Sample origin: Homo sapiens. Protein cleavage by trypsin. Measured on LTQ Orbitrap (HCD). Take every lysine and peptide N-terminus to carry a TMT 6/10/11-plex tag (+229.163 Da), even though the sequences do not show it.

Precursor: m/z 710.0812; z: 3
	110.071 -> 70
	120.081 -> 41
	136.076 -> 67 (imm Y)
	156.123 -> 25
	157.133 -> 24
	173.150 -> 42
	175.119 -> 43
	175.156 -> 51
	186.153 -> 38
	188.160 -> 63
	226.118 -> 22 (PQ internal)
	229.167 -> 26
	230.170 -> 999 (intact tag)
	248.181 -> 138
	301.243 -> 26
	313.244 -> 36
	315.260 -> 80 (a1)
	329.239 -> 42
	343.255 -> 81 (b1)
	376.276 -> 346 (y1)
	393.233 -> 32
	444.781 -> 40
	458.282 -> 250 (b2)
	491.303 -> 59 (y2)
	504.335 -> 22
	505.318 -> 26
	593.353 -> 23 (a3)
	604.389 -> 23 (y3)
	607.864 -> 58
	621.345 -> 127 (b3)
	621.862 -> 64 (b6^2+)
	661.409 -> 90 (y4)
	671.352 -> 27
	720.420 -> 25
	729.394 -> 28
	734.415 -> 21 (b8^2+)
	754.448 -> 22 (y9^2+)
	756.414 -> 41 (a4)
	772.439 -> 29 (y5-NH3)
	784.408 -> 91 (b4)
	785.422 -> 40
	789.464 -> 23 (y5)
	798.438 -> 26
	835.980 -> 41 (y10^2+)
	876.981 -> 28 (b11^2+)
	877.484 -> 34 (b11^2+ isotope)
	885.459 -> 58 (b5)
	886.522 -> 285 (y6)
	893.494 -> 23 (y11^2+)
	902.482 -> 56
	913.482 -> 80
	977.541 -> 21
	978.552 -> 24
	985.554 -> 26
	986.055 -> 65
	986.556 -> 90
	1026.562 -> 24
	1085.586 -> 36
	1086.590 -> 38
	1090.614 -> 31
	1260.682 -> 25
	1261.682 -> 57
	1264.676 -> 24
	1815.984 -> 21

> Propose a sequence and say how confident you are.
LDYYTKPQGLDK (confidence 99%)

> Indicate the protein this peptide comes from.
Ankyrin repeat and MYND domain-containing protein 2 (ANKMY2, Q8IV38), residues 141 to 152.

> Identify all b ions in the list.
b1, b2, b3, b4, b5, b6, b8 and b11.

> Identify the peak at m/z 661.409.
The ion y4 accounts for m/z 661.409: the last 4 residues (GLDK), charge 1+.

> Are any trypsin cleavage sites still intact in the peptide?
Zero.